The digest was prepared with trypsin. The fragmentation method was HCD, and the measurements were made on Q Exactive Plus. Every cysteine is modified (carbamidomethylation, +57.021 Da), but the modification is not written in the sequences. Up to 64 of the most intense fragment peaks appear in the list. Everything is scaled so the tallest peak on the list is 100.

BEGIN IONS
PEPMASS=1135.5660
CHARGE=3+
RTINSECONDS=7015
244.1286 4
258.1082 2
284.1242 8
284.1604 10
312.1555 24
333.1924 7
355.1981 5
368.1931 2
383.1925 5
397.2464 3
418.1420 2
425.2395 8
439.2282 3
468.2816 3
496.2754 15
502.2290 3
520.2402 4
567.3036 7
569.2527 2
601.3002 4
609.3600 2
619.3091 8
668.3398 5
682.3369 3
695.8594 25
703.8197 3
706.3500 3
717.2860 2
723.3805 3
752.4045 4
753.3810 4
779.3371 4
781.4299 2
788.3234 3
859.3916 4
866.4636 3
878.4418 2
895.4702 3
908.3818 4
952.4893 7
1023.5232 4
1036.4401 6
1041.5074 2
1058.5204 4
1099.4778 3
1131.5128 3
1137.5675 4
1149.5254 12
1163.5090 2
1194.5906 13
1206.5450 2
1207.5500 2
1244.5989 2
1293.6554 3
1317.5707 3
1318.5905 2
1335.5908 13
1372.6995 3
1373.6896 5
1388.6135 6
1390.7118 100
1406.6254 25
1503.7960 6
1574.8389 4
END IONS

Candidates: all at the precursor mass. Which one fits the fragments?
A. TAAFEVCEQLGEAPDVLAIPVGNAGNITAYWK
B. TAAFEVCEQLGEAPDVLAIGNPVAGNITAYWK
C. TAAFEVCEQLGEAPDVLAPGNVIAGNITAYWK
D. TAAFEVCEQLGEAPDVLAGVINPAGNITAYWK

A, namely TAAFEVCEQLGEAPDVLAIPVGNAGNITAYWK. Number of matched b and y ions: 24 for A, 22 for B, 20 for C and 20 for D.

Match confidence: secure
Identified fragments: b3+ 244.13 | int EQ 258.11 | int APD 284.12 | int PDV 312.16 | y2+ 333.19 | int PVGN 368.19 | int APDV 383.19 | int CEQ 418.14 | int PDVL 425.24 | y7-H2O++ 439.23 | int PDVLA 496.28 | b5-H2O+ 502.23 | b5+ 520.24 | b6-H2O+ 601.30 | int PDVLAI 609.36 | b6+ 619.31 | y5+ 668.34 | y13++ 695.86 | y14++ 752.40 | b7+ 779.34 | y6+ 781.43 | y7-NH3+ 878.44 | y7+ 895.47 | b8+ 908.38 | y8+ 952.49 | y9+ 1023.52 | b9+ 1036.44 | b10-H2O+ 1131.51 | y10+ 1137.57 | b10+ 1149.53 | y11+ 1194.59 | b11+ 1206.55 | b11+ M+1 1207.55 | y12+ 1293.66 | b12-H2O+ 1317.57 | b12+ 1335.59 | y13-H2O+ 1372.70 | y13-NH3+ 1373.69 | b13-H2O+ 1388.61 | y13+ 1390.71 | b13+ 1406.63 | y14+ 1503.80 | y15+ 1574.84